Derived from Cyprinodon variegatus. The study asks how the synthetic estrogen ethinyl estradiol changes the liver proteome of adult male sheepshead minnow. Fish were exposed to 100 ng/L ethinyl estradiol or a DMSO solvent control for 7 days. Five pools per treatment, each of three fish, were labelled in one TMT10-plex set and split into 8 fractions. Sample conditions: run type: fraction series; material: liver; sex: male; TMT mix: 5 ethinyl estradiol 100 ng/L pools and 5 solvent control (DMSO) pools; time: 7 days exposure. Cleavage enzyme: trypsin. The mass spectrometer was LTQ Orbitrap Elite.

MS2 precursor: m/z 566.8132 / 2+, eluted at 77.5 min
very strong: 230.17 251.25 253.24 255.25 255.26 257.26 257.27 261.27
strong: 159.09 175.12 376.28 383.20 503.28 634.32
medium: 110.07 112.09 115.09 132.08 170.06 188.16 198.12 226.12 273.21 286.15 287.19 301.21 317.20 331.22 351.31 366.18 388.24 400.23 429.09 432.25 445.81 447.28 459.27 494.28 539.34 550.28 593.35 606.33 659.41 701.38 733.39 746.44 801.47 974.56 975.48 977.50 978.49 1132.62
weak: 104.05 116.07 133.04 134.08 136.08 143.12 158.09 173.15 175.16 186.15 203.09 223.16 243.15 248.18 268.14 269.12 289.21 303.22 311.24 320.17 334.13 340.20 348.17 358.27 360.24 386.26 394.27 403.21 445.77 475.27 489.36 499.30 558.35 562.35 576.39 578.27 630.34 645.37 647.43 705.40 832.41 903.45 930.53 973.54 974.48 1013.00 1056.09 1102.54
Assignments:
230.17  whole tag
634.32  b4+
503.28  b3+
175.12  y1+
383.20  y3-NH3+
1132.62  precursor+
400.23  y3+
301.21  b1+
432.25  b2+
733.39  b5+
273.21  a1+
286.15  y2-NH3+
606.33  a4+
701.38  y6+
112.09  R-NH3 immonium
104.05  M immonium
158.09  y1-NH3+
499.30  y4+
832.41  y7+
630.34  y5+
705.40  a5+
Sequence: (tmt)-AMAMVPQR
How sure: 99%
Elemental formula: C45[13C]4H86N13[15N]O12S2
Calculated mass: 1131.6096 Da
Precursor error: +2.0 ppm
Matched intensity: 25%
Bonds covered: 6 of 7
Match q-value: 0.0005
Species: Cyprinodon variegatus
Residues whose order the peaks leave open: P6-Q7